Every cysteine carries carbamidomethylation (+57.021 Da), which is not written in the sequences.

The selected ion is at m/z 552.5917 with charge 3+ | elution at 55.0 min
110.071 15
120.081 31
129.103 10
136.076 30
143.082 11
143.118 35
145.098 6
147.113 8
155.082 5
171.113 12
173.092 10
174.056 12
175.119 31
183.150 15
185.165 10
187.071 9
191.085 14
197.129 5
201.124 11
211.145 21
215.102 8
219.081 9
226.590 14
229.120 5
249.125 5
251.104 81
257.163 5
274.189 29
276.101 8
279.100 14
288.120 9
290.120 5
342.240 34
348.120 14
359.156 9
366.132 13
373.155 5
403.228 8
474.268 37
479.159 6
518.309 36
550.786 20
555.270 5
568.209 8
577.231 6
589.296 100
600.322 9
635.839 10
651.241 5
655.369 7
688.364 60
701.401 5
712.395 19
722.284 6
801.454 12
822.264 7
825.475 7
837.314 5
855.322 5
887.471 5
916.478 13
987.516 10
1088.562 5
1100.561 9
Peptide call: DYSMATADIVDAEVR (99%)
Modified residues: none; Elemental formula: C69H110N18O27S; Theoretical neutral mass: 1654.7509 Da; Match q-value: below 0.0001; Measured neutral mass: 1654.753 Da; Order taken from the database: D1-Y2, M4-A5
Peak assignments: 136.08: imm Y; 145.10: internal AT-CO; 155.08: internal AT-H2O; 173.09: internal AT; 175.12: y1; 187.07: internal AD; 191.09: internal SM-CO; 201.12: internal DI-CO; 215.10: internal VD; 219.08: internal SM; 229.12: internal DI; 251.10: a2; 257.16: y2-NH3; 274.19: y2; 279.10: b2; 288.12: internal TAD; 290.12: internal SMA; 348.12: b3-H2O; 359.16: internal ATAD; 366.13: b3; 403.23: y3; 474.27: y4; 479.16: b4-H2O; 568.21: b5; 589.30: y5; 651.24: b6-H2O; 688.36: y6; 722.28: b7-H2O; 801.45: y7; 837.31: b8-H2O; 855.32: b8; 916.48: y8; 987.52: y9; 1088.56: y10

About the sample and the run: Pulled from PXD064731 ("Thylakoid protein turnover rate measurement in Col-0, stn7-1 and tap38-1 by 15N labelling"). The sample was taken from Arabidopsis thaliana. Sample details: strain: Col-0; genotype: wild type; treatment: 15N metabolic labelling. Proteins were digested with trypsin. The measurements used Orbitrap Exploris 240 as the mass spectrometer and HCD for fragmentation.